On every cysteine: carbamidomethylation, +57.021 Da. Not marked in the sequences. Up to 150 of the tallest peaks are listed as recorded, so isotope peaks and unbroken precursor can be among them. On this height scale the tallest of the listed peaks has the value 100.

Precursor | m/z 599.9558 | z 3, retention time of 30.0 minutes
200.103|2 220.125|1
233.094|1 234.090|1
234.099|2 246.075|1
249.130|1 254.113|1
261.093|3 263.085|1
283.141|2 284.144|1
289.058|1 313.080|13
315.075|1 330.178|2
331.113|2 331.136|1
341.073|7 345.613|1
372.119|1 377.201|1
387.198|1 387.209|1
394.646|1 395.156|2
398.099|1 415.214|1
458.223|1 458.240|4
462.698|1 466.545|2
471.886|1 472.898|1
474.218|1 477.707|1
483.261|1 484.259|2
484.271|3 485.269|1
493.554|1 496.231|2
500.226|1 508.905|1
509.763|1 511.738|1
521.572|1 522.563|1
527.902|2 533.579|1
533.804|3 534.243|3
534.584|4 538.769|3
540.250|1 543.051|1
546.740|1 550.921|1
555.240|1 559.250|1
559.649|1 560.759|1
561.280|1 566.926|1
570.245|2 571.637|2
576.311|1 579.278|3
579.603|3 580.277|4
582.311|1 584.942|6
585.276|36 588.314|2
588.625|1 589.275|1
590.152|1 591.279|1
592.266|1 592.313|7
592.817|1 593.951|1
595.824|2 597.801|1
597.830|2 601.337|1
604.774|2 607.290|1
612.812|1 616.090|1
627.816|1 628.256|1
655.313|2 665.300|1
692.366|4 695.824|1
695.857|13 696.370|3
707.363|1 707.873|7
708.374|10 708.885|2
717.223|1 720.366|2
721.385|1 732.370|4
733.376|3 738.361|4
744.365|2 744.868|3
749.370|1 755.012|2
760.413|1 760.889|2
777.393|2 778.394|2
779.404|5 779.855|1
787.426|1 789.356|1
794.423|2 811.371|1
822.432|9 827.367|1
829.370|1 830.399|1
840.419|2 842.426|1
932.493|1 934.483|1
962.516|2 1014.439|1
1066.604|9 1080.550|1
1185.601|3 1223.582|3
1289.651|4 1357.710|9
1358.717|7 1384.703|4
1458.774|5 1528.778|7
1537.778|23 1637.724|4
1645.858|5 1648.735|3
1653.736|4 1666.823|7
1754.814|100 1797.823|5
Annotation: 458.240 -> y4, 720.366 -> y6, 777.393 -> y7, 962.516 -> y9, 538.769 -> y10++, 1289.651 -> y12, 695.857 -> y13++, 1537.778 -> y14, 1666.823 -> y15, 261.093 -> b2, 760.889 -> y14-NH3++, 233.094 -> a2, 593.951 -> prec-H2O+++
Candidates:
1) MEFTVNNGKGYVPADR - 90%
Modifications: none
Elemental formula: C78H120N22O25S
Precursor error: -3.3 ppm
Bond coverage: 9 of 15
Protein: DNA-directed RNA polymerase subunit alpha (rpoA, B8H4F8)
Observed mass: 1796.846 Da
Stretches of unproven order: V5-N6, G8-K9, Y11-V12, P13-R16

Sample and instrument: Species sampled: Caulobacter vibrioides NA1000. The sample: strain: NA1000; material: whole cells. Digestion: trypsin. The instrument used was timsTOF Pro.